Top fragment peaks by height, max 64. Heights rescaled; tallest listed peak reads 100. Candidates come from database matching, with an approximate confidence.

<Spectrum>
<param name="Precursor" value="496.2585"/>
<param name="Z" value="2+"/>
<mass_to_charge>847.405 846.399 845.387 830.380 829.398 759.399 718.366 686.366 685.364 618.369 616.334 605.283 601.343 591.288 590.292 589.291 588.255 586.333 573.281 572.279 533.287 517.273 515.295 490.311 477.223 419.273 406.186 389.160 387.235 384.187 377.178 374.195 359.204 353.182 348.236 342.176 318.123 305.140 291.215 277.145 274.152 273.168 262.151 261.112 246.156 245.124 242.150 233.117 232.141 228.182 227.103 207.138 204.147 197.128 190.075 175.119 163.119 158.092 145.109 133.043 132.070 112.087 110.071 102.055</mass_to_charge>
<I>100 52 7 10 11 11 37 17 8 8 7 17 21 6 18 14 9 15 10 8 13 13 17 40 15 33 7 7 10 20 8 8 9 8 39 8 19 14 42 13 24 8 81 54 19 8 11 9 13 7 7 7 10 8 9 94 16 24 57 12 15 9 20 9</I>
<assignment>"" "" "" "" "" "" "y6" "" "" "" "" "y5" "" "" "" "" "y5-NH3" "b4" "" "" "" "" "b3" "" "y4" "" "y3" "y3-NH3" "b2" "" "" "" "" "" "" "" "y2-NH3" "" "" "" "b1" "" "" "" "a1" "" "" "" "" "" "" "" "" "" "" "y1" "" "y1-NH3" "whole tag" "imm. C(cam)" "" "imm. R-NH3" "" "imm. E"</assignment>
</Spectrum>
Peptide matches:
1) (itraq4)-ELQAAC(cam)R (almost certain)
Modifications: an iTRAQ 4-plex tag on the N-terminus and carbamidomethylation on C6
Theoretical neutral mass: 990.5038 Da
Mass error: -1.4 ppm
Matched intensity: 32%
Bonds covered: 5 of 6
Source protein: Mitochondrial proton/calcium exchanger protein (Letm1, Q9Z2I0)
Protein positions: 373-379
Protein's organism: Mus musculus

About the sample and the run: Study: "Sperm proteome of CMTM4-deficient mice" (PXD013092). Origin (species): Mus musculus. Recorded for this sample: material: sperm; itraq mix: Cmtm4 knockout and wild type. The peptides come from proteins digested with trypsin. Instrument of acquisition: Q Exactive.